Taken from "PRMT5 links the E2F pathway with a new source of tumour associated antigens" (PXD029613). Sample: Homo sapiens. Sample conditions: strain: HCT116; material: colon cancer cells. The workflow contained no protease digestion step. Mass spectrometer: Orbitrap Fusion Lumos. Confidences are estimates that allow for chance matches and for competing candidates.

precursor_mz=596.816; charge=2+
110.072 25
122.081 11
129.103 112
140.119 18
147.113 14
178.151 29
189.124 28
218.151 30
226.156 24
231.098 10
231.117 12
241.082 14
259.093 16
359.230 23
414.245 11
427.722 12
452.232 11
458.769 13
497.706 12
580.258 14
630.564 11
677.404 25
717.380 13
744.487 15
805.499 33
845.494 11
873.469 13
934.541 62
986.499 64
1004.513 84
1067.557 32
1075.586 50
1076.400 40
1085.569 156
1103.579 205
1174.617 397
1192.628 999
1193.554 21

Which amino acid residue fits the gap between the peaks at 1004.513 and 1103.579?
A difference of 99.066 is observed; it matches valine (V), residue mass 99.068.

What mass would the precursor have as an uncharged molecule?
1191.617 Da [(m/z − 1.00728) × 2].

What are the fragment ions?
y2 at 189.124, y6 at 677.404, y7 at 805.499, y8 at 934.541, b2 at 259.093, b7 at 873.469, b8 at 1004.513, b9 at 1103.579, y8-H2O²⁺ at 458.769, b2-H2O at 241.082, b8-H2O at 986.499, b9-H2O at 1085.569, a2 at 231.098, a9 at 1075.586, precursor at 1192.628

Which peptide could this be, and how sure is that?
EEEKTKKMVA 0.99

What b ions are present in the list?
b2, b7, b8 and b9.

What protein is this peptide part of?
Nucleolar and coiled-body phosphoprotein 1 (NOLC1, Q14978), residues 434 to 443.

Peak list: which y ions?
y2, y6, y7 and y8.

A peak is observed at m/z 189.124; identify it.
mz=189.124; ion=y2; description=the last 2 residues (VA), charge 1+